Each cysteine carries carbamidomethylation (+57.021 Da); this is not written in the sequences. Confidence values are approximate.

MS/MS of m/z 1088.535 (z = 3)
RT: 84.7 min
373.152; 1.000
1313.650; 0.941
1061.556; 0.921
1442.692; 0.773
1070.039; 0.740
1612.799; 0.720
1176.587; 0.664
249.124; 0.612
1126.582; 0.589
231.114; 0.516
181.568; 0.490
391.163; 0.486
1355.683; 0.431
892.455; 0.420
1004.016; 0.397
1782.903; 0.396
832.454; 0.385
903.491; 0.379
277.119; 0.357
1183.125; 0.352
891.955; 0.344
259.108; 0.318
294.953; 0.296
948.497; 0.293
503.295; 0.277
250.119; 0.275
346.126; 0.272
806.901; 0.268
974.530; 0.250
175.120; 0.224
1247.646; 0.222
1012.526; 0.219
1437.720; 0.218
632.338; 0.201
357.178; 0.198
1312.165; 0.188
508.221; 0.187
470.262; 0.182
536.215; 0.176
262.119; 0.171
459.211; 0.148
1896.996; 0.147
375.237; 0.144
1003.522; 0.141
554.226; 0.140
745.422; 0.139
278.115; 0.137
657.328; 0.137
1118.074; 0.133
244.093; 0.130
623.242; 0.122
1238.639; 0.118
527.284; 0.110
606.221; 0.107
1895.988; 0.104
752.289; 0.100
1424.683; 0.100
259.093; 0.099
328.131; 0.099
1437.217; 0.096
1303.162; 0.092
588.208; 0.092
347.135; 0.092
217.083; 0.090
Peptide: EFNYSEELIDQLK[Acetyl]K[Acetyl]EHDSAASLEQSLR [90%]
Formula: C141H219N37O52; Calculated mass: 3262.5630 Da; Matched intensity: 90%; Bond coverage: 24 of 26; From protein: V-type proton ATPase subunit C (VMA5, P31412); Protein's organism: Saccharomyces cerevisiae
Ion assignments:
b3-H2O	373.152
y12	1313.650
y10	1061.556
y13	1442.692
y18^2	1070.039
y14	1612.799
y11	1176.587
a2	249.124
y19^2	1126.582
b3	391.163
y23^2	1355.683
y15^2 isotope	892.455
y17-NH3^2	1004.016
y15	1782.903
y7	832.454
y8	903.491
b2	277.119
y20^2	1183.125
y15^2	891.955
b2-H2O	259.108
y16^2	948.497
y4	503.295
internal NY-CO	250.119
internal SEE	346.126
y14^2	806.901
y9	974.530
y1	175.120
y21^2	1247.646
y17^2	1012.526
y24^2 isotope	1437.720
y5	632.338
internal IDQ	357.178
y22^2	1312.165
internal K[Acetyl]K[Acetyl]E	470.262
b4-H2O	536.215
internal FN	262.119
internal SEEL	459.211
y16 isotope	1896.996
y3	375.237
y17-H2O^2	1003.522
b4	554.226
y6	745.422
internal NY	278.115
y12^2	657.328
y19-NH3^2	1118.074
internal DQ	244.093
b5-H2O	623.242
y21-H2O^2	1238.639
internal DQLK[Acetyl]	527.284
y16	1895.988
b6-H2O	752.289
y13-H2O	1424.683
internal EE	259.093
y24^2	1437.217
y22-H2O^2	1303.162
internal SE	217.083

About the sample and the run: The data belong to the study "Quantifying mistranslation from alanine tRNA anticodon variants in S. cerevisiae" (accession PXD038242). Sample source (organism): Saccharomyces cerevisiae. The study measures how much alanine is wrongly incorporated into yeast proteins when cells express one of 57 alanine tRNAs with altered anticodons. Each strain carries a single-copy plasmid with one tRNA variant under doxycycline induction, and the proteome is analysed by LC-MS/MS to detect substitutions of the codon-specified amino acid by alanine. Sample details: material: cells; medium: medium lacking leucine and uracil. The proteins underwent trypsin digestion. Fragmentation was carried out by HCD, with Orbitrap Eclipse as the instrument.